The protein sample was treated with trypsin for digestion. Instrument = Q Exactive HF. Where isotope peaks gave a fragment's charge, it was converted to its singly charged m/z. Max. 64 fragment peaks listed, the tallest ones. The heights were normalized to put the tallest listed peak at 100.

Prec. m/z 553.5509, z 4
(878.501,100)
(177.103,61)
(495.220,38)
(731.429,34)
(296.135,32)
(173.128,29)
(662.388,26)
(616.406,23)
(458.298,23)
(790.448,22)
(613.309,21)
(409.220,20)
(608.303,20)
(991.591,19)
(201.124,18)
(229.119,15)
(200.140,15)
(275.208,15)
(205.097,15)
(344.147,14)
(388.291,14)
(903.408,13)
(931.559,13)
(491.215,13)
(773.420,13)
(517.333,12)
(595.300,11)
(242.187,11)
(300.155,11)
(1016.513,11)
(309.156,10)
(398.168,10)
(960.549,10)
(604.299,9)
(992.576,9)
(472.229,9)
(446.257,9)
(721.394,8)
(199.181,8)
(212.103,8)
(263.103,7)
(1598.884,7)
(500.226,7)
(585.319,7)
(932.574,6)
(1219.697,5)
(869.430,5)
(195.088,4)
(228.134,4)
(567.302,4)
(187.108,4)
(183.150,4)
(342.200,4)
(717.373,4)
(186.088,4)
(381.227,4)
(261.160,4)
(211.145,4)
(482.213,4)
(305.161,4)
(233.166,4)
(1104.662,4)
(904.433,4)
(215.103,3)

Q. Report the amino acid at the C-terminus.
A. K, that is, lysine.

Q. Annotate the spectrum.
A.
275.208 → y2
388.291 → y3
517.333 → y4
616.406 → y5
731.429 → y6
878.501 → y7
991.591 → y8
1104.662 → y9
1219.697 → y10
1598.884 → y14
205.097 → b2
500.226 → b5
613.309 → b6
482.213 → b5-18
595.300 → b6-18
904.433 → b9-17
177.103 → a2
472.229 → a5
585.319 → a6
183.150 → IP-28 internal
186.088 → NA internal
187.108 → DV-28 internal
195.088 → GH internal
201.124 → DL-28 internal
211.145 → IP internal
212.103 → PN internal
215.103 → DV internal
229.119 → DL internal
233.166 → IF-28 internal
242.187 → LK internal
261.160 → IF internal
263.103 → FD internal
296.135 → TGH internal
300.155 → ADL internal
309.156 → PPN internal
344.147 → DVE internal
398.168 → PNAD internal
409.220 → TGHI internal
491.215 → FDVE internal
495.220 → PPNAD internal
608.303 → PPNADL internal

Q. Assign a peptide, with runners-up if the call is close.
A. GFTGHIPPNADLIFDVELKK (confidence 99%)

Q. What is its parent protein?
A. peptidylprolyl isomerase (VDGE_00423, A0A444S8M8), residues 128 to 147; number of other genes with the same peptide: 1.

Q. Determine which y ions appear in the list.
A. y2, y3, y4, y5, y6, y7, y8, y9, y10 and y14.